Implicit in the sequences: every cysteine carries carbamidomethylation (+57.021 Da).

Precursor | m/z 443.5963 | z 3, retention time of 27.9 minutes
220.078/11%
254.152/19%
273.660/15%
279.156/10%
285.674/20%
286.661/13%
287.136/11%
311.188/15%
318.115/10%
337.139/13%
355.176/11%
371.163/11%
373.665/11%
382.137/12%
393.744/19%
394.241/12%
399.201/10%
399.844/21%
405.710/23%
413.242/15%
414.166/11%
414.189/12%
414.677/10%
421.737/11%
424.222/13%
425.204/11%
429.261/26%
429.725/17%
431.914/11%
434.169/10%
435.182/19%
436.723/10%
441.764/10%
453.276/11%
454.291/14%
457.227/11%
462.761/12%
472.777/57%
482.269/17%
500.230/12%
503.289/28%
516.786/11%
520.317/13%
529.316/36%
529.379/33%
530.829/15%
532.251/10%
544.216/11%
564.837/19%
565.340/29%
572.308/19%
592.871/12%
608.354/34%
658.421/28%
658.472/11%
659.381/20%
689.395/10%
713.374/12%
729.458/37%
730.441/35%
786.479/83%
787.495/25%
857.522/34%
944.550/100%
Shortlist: {"LSALSAGAEIIRK": 0.90}
Chemical formula: C58H105N17O18
Calculated mass: 1327.7823 Da
Precursor mass error: -11.5 ppm
Cleavages seen: 9 of 12
Measured neutral mass: 1327.767 Da
Peak labels: 393.744 y7^2+ | 429.261 y8^2+ | 472.777 y9^2+ | 520.317 y10-H2O^2+ | 529.316 y10^2+ | 529.379 y4 | 564.837 y11^2+ | 608.354 y12^2+ | 658.421 y5 | 729.458 y6 | 786.479 y7 | 857.522 y8 | 944.550 y9

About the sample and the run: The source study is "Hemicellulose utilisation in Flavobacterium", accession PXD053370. Origin (species): Flavobacterium sp. F52. Sample details: material: whole cells; medium: minimal A medium with glucose. The protease used was trypsin. For these measurements the instrument was Orbitrap Fusion.